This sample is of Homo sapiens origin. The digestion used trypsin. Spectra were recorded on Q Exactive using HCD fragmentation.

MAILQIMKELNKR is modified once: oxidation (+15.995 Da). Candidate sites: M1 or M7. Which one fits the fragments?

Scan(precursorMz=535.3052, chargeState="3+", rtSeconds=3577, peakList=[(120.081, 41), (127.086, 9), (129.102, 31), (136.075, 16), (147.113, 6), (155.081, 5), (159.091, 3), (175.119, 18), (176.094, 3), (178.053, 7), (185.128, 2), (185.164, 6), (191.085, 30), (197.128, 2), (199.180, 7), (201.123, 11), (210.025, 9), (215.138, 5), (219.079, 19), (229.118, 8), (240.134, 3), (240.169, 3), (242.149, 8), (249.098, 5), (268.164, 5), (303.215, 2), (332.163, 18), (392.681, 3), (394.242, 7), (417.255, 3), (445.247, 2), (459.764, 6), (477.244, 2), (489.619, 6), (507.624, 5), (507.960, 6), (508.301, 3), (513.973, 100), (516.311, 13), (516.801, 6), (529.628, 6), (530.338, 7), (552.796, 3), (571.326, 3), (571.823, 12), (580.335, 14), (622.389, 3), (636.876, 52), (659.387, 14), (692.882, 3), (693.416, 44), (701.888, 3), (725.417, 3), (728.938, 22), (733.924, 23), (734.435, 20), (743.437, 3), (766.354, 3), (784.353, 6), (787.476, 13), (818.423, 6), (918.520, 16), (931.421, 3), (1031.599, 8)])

Modified at M1: M(ox)AILQIMKELNKR. Checked against y10^2 at 636.876, y11^2 at 693.416 and y12^2 at 728.938: M1 fits, no fit for M7.

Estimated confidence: very high
Peak assignments: 175.119 y1; 303.215 y2; 417.255 y3; 530.338 y4; 659.387 y5; 787.476 y6; 394.242 y6^2; 918.520 y7; 459.764 y7^2; 1031.599 y8; 516.311 y8^2; 580.335 y9^2; 636.876 y10^2; 693.416 y11^2; 728.938 y12^2; 219.079 b2; 332.163 b3; 445.247 b4; 571.326 y9-H2O^2; 571.823 y9-NH3^2; 155.081 b2-CH4SO; 268.164 b3-CH4SO; 622.389 b6-CH4SO; 191.085 a2; 513.973 precursor-CH4SO^3; 529.628 precursor-NH3^3; 185.128 internal-AI; 242.149 internal-LQ